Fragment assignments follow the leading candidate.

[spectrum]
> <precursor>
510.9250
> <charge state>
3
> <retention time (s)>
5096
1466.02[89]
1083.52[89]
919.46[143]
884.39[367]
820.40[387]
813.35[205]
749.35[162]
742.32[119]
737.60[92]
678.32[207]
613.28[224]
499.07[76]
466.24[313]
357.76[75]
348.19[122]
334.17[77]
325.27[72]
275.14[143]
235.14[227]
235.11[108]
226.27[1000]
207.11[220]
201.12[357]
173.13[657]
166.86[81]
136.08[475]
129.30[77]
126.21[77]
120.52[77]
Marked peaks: y4+ = 466.24, y5+ = 613.28, y6+ = 742.32, y7+ = 813.35, y8+ = 884.39, b2+ = 201.12, y6-CH4SO+ = 678.32, y7-CH4SO+ = 749.35, y8-CH4SO+ = 820.40, y9-CH4SO+ = 919.46, a2+ = 173.13, internal AY-CO = 207.11, internal AY = 235.11, internal AYV = 334.17, internal IAY = 348.19, imm. Y = 136.08
Sequence: SLIAYVAAEM[Oxidation]GAYR (0.90)
Modifications: oxidation on M10
Elemental formula: C68H107N17O21S
Theoretical neutral mass: 1529.7548 Da
Precursor mass error: -1.1 ppm
Intensity explained: 66%
Backbone bonds with an ion: 6 of 13
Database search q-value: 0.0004
From protein: isoleucine--tRNA ligase (CHLRE_16g651750v5, A8J9F3)
Residues: 726-739
Organism: Chlamydomonas reinhardtii
Precursor neutral mass: 1529.753 Da

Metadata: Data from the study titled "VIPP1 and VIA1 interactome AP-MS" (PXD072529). The study's record names Synechocystis sp. PCC 6803 and Chlamydomonas reinhardtii. Sample details: extract: co-immunoprecipitation eluate, in-gel trypsin digest. Proteolytic enzyme: trypsin. Fragmentation was done with HCD.